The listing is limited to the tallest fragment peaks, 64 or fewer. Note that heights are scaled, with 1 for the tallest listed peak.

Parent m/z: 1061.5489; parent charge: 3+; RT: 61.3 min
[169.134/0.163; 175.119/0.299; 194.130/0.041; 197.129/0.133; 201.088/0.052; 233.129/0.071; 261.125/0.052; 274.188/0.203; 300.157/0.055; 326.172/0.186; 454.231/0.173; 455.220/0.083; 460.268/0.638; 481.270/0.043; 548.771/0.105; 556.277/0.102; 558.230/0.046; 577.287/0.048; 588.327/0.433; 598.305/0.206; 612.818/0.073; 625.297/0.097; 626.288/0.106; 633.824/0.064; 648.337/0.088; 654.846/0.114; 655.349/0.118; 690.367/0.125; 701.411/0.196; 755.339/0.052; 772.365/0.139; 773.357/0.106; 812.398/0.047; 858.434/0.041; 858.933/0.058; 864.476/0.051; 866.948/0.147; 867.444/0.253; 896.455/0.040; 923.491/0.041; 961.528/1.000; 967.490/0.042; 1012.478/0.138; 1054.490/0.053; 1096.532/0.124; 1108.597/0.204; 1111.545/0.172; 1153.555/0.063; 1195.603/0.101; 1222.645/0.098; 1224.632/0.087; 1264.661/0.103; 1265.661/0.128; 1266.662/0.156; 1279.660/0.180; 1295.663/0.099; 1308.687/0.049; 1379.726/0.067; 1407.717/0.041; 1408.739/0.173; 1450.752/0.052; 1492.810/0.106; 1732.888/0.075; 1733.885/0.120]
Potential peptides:
1. [Acetyl]-SVHPYEVAEVIALPVEQGNFPYLQWVR - near certain
PTMs: acetylation on the N-terminus | Formula: C150H220N36O41 | Species: Homo sapiens | Measured neutral mass: 3181.625 Da
Fragment assignments:
[169.134/0.163 PV-28 internal; 175.119/0.299 y(1); 194.130/0.041 none; 197.129/0.133 PV internal; 201.088/0.052 AE internal; 233.129/0.071 PY-28 internal; 261.125/0.052 PY internal; 274.188/0.203 y(2); 300.157/0.055 EVA internal; 326.172/0.186 PVE internal; 454.231/0.173 PVEQ internal; 455.220/0.083 none; 460.268/0.638 y(3); 481.270/0.043 y(7)^2; 548.771/0.105 none; 556.277/0.102 none; 558.230/0.046 none; 577.287/0.048 b(10)^2; 588.327/0.433 y(4); 598.305/0.206 none; 612.818/0.073 none; 625.297/0.097 PVEQGN internal; 626.288/0.106 none; 633.824/0.064 b(11)^2; 648.337/0.088 none; 654.846/0.114 none; 655.349/0.118 none; 690.367/0.125 none; 701.411/0.196 y(5); 755.339/0.052 b(6); 772.365/0.139 none; 773.357/0.106 none; 812.398/0.047 none; 858.434/0.041 y(14)-17^2; 858.933/0.058 y(14)-17^2 iso1; 864.476/0.051 y(6); 866.948/0.147 y(14)^2; 867.444/0.253 y(14)^2 iso1; 896.455/0.040 none; 923.491/0.041 y(15)^2; 961.528/1.000 y(7); 967.490/0.042 none; 1012.478/0.138 none; 1054.490/0.053 b(9); 1096.532/0.124 none; 1108.597/0.204 y(8); 1111.545/0.172 none; 1153.555/0.063 b(10); 1195.603/0.101 none; 1222.645/0.098 y(9); 1224.632/0.087 none; 1264.661/0.103 none; 1265.661/0.128 none; 1266.662/0.156 none; 1279.660/0.180 y(10); 1295.663/0.099 none; 1308.687/0.049 none; 1379.726/0.067 none; 1407.717/0.041 y(11); 1408.739/0.173 none; 1450.752/0.052 b(13); 1492.810/0.106 none; 1732.888/0.075 y(14); 1733.885/0.120 y(14) iso1]

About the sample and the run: Material from Homo sapiens was analysed. Cleaved with trypsin. Frag. method: HCD.